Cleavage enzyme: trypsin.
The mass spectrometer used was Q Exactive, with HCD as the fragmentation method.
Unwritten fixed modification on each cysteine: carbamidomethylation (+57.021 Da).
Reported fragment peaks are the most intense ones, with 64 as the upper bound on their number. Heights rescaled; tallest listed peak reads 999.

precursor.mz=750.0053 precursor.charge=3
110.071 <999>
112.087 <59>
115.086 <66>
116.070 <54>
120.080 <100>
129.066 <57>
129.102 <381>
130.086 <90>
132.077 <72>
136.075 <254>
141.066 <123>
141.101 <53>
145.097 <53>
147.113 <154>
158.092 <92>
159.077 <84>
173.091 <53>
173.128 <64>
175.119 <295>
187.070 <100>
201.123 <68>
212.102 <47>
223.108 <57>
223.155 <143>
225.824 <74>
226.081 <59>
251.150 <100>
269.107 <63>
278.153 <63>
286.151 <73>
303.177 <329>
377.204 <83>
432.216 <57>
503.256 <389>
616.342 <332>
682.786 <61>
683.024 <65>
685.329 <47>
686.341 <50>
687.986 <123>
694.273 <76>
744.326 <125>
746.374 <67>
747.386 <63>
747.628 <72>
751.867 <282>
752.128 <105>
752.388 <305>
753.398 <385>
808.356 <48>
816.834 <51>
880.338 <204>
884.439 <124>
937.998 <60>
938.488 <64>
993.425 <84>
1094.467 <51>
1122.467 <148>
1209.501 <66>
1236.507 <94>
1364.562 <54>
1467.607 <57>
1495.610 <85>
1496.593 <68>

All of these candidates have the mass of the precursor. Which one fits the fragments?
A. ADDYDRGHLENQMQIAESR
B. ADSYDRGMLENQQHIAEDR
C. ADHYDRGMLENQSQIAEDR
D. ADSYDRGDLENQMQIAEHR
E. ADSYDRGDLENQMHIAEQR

E: ADSYDRGDLENQMHIAEQR. Matched b and y ions per candidate: 2 for A, 2 for B, 2 for C, 12 for D and 17 for E.

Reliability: very strong
Peaks accounted for: imm H 110.071, y_4 503.256, y_6 753.398, y_5 616.342, y_2 303.177, y_1 175.119, imm Y 136.075, b_8 880.338, b_10 1122.467, internal-HI-CO 223.155, prec-NH3^3 744.326, y_7 884.439, y_17^3 687.986, internal-HI 251.150, b_2 187.070, b_11 1236.507, y_1-NH3 158.092, b_13 1495.610, a_2 159.077, b_9 993.425, y_6^2 377.204, y_2-NH3 286.151, internal-MH 269.107, b_12^2 682.786, imm R-NH3 112.087, y_3 432.216, a_13 1467.607, b_12 1364.562, b_14^2 816.834, a_10 1094.467